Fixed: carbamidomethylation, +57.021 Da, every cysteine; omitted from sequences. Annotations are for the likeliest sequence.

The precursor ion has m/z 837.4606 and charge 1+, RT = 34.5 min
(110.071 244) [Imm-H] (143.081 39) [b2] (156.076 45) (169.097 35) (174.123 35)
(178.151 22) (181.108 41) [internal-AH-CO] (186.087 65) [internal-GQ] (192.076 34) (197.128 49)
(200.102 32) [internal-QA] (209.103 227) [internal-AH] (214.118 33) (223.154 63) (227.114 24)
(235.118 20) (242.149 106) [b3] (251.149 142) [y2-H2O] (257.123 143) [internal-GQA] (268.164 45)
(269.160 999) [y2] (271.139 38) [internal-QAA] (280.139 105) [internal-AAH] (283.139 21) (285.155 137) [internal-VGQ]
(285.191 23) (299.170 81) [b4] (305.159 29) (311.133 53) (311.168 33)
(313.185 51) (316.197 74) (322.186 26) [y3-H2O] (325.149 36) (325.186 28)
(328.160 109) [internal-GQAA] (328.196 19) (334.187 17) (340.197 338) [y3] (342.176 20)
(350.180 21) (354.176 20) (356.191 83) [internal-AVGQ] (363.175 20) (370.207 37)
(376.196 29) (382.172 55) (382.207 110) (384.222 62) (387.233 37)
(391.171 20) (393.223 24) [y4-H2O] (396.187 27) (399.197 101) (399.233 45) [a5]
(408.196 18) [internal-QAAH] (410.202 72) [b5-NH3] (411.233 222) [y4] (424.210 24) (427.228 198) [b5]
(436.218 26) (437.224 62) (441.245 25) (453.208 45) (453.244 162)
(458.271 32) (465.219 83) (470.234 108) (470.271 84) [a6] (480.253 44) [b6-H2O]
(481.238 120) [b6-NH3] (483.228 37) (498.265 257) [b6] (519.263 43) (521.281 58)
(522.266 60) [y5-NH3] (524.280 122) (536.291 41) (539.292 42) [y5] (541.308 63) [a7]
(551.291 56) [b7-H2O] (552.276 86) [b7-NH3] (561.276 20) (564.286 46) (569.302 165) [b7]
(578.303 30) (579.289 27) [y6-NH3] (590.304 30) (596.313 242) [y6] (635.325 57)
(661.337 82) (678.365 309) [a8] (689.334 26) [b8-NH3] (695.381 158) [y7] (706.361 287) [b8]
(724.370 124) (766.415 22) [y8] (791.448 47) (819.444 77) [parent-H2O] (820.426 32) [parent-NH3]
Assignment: AAVGQAAHL
Match probability: 99%
Modified residues: none; Chemical formula: C36H60N12O11; Precursor mass error: +3.4 ppm; Intensity explained: 68%; Source protein: Cytochrome P450 1B1 (CYP1B1, Q16678); Residues: 64-72; Observed mass: 836.453 Da; Residues the ladder does not order: none

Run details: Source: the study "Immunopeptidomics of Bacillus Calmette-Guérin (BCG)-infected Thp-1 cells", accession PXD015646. Experimental condition: organism: Homo sapiens infected with Mycobacterium bovis BCG; strain: THP-1; material: macrophage-like cells (PMA-differentiated); treatment: infection with BCG-GFP; extract: HLA class I-bound peptides (W6/32 immunoprecipitation); fraction: pooled odd HPLC fractions. Keep in mind that nobody digested this sample with a protease before measuring it. Note that the instrument was Orbitrap Fusion Lumos.